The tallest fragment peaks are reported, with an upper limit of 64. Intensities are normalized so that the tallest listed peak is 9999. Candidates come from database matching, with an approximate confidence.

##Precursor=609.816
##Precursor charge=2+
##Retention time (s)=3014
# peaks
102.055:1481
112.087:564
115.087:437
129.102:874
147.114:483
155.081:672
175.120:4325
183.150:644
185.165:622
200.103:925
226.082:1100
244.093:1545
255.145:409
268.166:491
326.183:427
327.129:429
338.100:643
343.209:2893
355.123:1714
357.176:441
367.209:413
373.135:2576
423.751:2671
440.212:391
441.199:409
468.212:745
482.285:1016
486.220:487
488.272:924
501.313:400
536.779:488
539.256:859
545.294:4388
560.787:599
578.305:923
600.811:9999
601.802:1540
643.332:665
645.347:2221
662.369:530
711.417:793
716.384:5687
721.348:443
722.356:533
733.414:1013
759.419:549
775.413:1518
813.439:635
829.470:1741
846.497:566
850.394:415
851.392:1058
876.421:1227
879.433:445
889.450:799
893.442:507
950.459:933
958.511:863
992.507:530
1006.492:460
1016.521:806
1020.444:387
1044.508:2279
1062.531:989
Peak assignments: 102.055 a1, 112.087 immonium R-NH3, 175.120 y1, 226.082 b2-H2O, 244.093 b2, 326.183 y3-NH3, 343.209 y3, 355.123 b3-H2O, 357.176 int. NEI, 367.209 y6(2+), 373.135 b3, 423.751 y7(2+), 468.212 b4-H2O, 482.285 y4-NH3, 486.220 b4, 488.272 y8(2+), 536.779 y9-NH3(2+), 545.294 y9(2+), 600.811 prec-H2O(2+), 645.347 y5-NH3, 662.369 y5, 716.384 y6-NH3, 733.414 y6, 829.470 y7-NH3, 846.497 y7, 876.421 b7, 958.511 y8-NH3, 1016.521 a9, 1044.508 b9
Best hit: ENEIAYRPAR, 0.99
Molecular formula: C52H83N17O17; Calculated mass: 1217.6153 Da; Bond coverage: 7 of 9

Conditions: The peptides come from proteins digested with trypsin. Acquisition: HCD on Orbitrap Exploris 480.